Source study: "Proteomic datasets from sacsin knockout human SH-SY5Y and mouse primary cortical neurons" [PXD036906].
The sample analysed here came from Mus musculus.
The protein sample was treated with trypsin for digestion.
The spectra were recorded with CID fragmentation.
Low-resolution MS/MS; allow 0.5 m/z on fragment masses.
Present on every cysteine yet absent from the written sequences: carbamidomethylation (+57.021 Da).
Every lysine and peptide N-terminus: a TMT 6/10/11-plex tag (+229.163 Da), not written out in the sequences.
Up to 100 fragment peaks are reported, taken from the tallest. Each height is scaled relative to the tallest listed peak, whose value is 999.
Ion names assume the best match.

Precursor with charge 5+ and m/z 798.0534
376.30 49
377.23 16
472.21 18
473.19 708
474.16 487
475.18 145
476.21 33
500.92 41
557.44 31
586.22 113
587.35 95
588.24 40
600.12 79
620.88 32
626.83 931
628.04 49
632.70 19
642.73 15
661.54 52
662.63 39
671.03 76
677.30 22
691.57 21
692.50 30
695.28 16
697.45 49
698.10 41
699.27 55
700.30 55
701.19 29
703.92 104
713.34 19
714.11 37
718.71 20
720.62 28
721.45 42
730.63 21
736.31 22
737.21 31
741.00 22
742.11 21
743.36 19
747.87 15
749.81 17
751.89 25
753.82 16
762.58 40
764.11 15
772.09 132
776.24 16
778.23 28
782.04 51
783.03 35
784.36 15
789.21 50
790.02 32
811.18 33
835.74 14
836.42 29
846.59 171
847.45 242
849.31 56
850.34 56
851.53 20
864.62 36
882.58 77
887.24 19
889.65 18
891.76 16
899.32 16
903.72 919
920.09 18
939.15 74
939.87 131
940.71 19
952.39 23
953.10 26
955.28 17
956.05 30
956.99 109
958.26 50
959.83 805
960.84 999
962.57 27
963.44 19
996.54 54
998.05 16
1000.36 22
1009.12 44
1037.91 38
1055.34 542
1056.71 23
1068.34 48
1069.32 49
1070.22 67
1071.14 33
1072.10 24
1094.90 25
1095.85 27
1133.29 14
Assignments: y2 473.19, y12++ 939.87, b5 772.09, b7 1000.36, b13++ 956.99, b15++ 1055.34
Potential peptides: {"SQLITDIIDIVKDPVPPSEYKTEEDPK": "98%"}
Share of listed intensity explained: 18% | Precursor neutral mass: 3985.231 Da | Residues the ladder does not order: S1-T5, D6-I7, I8-D13, P14-V15, P16-D25, P26-K27